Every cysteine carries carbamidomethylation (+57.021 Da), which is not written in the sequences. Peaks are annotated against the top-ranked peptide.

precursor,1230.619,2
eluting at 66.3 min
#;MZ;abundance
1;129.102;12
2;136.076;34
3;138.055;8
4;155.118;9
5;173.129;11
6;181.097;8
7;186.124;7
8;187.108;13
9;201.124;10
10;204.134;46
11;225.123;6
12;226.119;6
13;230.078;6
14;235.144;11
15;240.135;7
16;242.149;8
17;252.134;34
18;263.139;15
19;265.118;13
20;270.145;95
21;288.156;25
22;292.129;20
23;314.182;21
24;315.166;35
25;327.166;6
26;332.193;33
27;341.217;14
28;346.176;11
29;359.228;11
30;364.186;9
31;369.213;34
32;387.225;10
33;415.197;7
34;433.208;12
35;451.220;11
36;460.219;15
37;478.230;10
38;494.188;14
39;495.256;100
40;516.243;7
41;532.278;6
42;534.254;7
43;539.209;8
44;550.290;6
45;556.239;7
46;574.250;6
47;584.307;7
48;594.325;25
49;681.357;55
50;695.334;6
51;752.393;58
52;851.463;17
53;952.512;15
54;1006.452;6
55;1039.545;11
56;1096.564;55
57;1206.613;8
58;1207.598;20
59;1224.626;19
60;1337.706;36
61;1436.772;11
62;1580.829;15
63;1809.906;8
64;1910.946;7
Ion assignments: y4 (495.256) | b3-H2O (270.145) | y7 (752.393) | y6 (681.357) | y11 (1096.564) | y2 (204.134) | y13 (1337.706) | y3-NH3 (315.166) | b4-H2O (369.213) | imm. Y (136.076) | y3 (332.193) | b3 (288.156) | y5 (594.325) | y3-H2O (314.182) | y12-NH3 (1207.598) | YQ internal (292.129) | y12 (1224.626) | y8 (851.463) | y9 (952.512) | y16 (1580.829) | VY internal (263.139) | YTND internal (494.188) | VLQ internal (341.217) | b2 (187.108) | YT internal (265.118) | y1-H2O (129.102) | TV-CO internal (173.129) | STVY internal (451.220) | a4 (359.228) | VY-CO internal (235.144) | y10 (1039.545) | y14 (1436.772) | TVY-H2O internal (346.176) | y4-NH3 (478.230) | b4 (387.225) | TV internal (201.124) | TVY internal (364.186) | LQ internal (242.149) | y18 (1809.906) | y12-H2O (1206.613) | y19 (1910.946) | y2-H2O (186.124) | b5-H2O (532.278) | b10-H2O (1006.452) | ND internal (230.078) | b5 (550.290)
First choice: VSTVYTNDGSVLQGSTVASVYQGK
Estimated confidence: almost certain, 99%
Runners-up: none in contention
Modifications: none | Monoisotopic mass: 2459.2180 Da | Matched intensity: 86% | Bond coverage: 19 of 23 | Observed mass: 2459.223 Da

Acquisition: The enzyme used for digestion was trypsin. What were the spectra measured on? Q Exactive.